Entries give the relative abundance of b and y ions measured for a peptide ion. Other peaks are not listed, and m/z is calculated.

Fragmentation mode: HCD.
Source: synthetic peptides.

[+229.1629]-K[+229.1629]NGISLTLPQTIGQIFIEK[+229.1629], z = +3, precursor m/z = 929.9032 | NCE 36
<peaks>
> 586.874 / 999 (b7(2+))
> 765.471 / 636 (y4)
> 376.276 / 519 (y1)
> 643.416 / 519 (b8(2+))
> 1063.635 / 506 (y7)
> 1285.824 / 389 (b8)
> 505.318 / 324 (y2)
> 878.555 / 324 (y5)
> 1172.740 / 324 (b7)
> 536.350 / 285 (b6(2+))
> 618.402 / 246 (y3)
> 1277.767 / 195 (y9)
> 1502.878 / 195 (y11)
> 479.808 / 169 (b5(2+))
> 755.971 / 156 (b10(2+))
> 806.495 / 156 (b11(2+))
> 1176.719 / 156 (y8)
> 1071.693 / 117 (b6)
> 955.577 / 104 (b14(2+))
> 871.577 / 78 (b4)
> 891.548 / 78 (b13(2+))
> 958.609 / 78 (b5)
> 1006.613 / 78 (y6)
> 436.292 / 52 (b4(2+))
</peaks>

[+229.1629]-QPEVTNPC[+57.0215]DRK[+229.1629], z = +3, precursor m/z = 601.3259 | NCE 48
<peaks>
> 358.229 / 999 (b1)
> 584.324 / 340 (b3)
> 376.276 / 320 (y1)
> 266.692 / 240 (y2(2+))
> 532.377 / 150 (y2)
> 722.874 / 130 (y10(2+))
> 683.393 / 100 (b4)
> 452.747 / 90 (y5(2+))
> 904.487 / 80 (y5)
> 609.827 / 60 (y8(2+))
> 509.769 / 40 (y6(2+))
> 784.440 / 40 (b5)
> 1119.578 / 40 (y7)
> 324.206 / 30 (y3(2+))
> 560.293 / 30 (y7(2+))
> 898.483 / 30 (b6)
> 1018.530 / 30 (y6)
> 647.404 / 20 (y3)
> 674.348 / 20 (y9(2+))
> 1218.646 / 20 (y8)
> 1270.594 / 20 (b9)
> 1444.742 / 20 (y10)
> 455.282 / 10 (b2)
> 1347.689 / 10 (y9)
</peaks>

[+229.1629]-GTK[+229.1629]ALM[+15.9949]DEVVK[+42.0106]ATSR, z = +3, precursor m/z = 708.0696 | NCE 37
<peaks>
> 703.410 / 999 (y6)
> 931.521 / 779 (y8)
> 465.313 / 709 (b5(2+))
> 175.119 / 609 (y1)
> 408.771 / 529 (b4(2+))
> 660.865 / 410 (b8(2+))
> 802.478 / 410 (y7)
> 596.344 / 380 (b7(2+))
> 1046.548 / 360 (y9)
> 710.400 / 340 (b9(2+))
> 604.341 / 290 (y5)
> 373.252 / 250 (b3(2+))
> 759.934 / 250 (b10(2+))
> 434.236 / 220 (y4)
> 844.987 / 200 (b11(2+))
> 287.192 / 170 (b1)
> 363.199 / 160 (y3)
> 816.534 / 130 (b4)
> 262.151 / 120 (y2)
> 388.239 / 120 (b2)
> 538.831 / 110 (b6(2+))
> 974.545 / 100 (b14(2+))
</peaks>

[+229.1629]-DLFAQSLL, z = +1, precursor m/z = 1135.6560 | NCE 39
<peaks>
> 345.197 / 999 (b1)
> 458.281 / 639 (b2)
> 605.350 / 559 (b3)
> 676.387 / 280 (b4)
> 804.445 / 160 (b5)
> 891.477 / 50 (b6)
</peaks>

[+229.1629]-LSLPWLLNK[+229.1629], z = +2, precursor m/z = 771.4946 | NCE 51
<peaks>
> 430.286 / 999 (b2)
> 343.254 / 829 (b1)
> 543.370 / 240 (b3)
> 376.276 / 160 (y1)
> 490.319 / 140 (y2)
> 603.403 / 80 (y3)
> 640.423 / 30 (b4)
> 716.487 / 30 (y4)
> 826.502 / 20 (b5)
</peaks>

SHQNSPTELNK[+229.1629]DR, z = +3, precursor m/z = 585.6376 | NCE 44
<peaks>
> 225.098 / 999 (b2)
> 175.119 / 430 (y1)
> 601.341 / 210 (y8(2+))
> 644.857 / 150 (y9(2+))
> 701.878 / 130 (y10(2+))
> 437.769 / 120 (y5(2+))
> 353.157 / 90 (b3)
> 765.907 / 70 (y11(2+))
> 1201.674 / 60 (y8)
> 874.531 / 50 (y5)
> 502.290 / 30 (y6(2+))
> 761.447 / 30 (y4)
> 647.404 / 20 (y3)
</peaks>

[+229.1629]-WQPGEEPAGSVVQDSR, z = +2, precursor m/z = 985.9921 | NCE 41
<peaks>
> 262.151 / 999 (y2)
> 416.250 / 739 (b1)
> 544.308 / 659 (b2)
> 1015.517 / 440 (y10)
> 1427.676 / 400 (y14)
> 956.468 / 190 (b6)
> 175.119 / 170 (y1)
> 827.425 / 130 (b5)
> 1144.559 / 110 (y11)
> 505.237 / 90 (y4)
> 847.427 / 80 (y8)
> 1330.623 / 80 (y13)
> 604.305 / 60 (y5)
> 377.178 / 50 (y3)
> 1268.611 / 50 (b10)
> 698.382 / 40 (b4)
> 703.373 / 20 (y6)
> 790.405 / 20 (y7)
> 918.464 / 20 (y9)
> 1124.557 / 20 (b8)
> 1273.602 / 20 (y12)
> 1555.735 / 10 (y15)
</peaks>